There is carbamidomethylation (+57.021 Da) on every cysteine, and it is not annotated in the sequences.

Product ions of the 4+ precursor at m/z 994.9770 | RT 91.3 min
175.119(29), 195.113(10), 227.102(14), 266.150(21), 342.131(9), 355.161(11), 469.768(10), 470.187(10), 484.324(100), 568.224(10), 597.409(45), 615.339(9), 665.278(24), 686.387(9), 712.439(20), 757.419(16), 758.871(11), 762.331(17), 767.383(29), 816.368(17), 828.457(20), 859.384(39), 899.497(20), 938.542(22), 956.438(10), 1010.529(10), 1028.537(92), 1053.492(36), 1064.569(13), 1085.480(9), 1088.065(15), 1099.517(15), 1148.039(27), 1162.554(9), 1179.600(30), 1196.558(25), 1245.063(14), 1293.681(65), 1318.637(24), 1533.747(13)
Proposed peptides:
1. KTAATAAAAAAEPPAPPPPPPPEEDPEQDS[+79.9663]GPEDLPLVR	0.90
Modifications: phosphorylation on S30 | Explained intensity: 81% | Backbone bonds with an ion: 14 of 38 | Source protein: Retinoblastoma-associated protein (RB1, P06400) | Residues: 8-46 | Measured neutral mass: 3975.879 Da
Matched peaks:
175.12 → y1
195.11 → internal PP
227.10 → internal EP
266.15 → internal PPA
342.13 → internal EDP
355.16 → internal PEQ
469.77 → y8^2
470.19 → internal DPEQ
484.32 → y4
568.22 → internal PPEED
597.41 → y5
615.34 → b7
665.28 → internal PPPEED
686.39 → b8
712.44 → y6
757.42 → b9
767.38 → y14-98^2
816.37 → y14^2
828.46 → b10
899.50 → b11
938.54 → y8
1010.53 → b12-18
1028.54 → b12
1064.57 → y10-98
1099.52 → y20-98^2
1148.04 → y21-98^2
1162.55 → y10
1179.60 → y11-98
1196.56 → y22-98^2
1293.68 → b15
1533.75 → y14-98

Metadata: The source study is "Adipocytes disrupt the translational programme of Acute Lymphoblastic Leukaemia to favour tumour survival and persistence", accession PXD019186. The sample under study is from Homo sapiens. Sample conditions: strain: Nalm-6; material: leukaemia cells isolated from co-culture; health: acute lymphoblastic leukaemia; medium: RPMI 1640 with 10% FBS; extract: phosphopeptides (TiO2 enrichment). Proteins were subjected to digestion with trypsin. The instrument used was Q Exactive.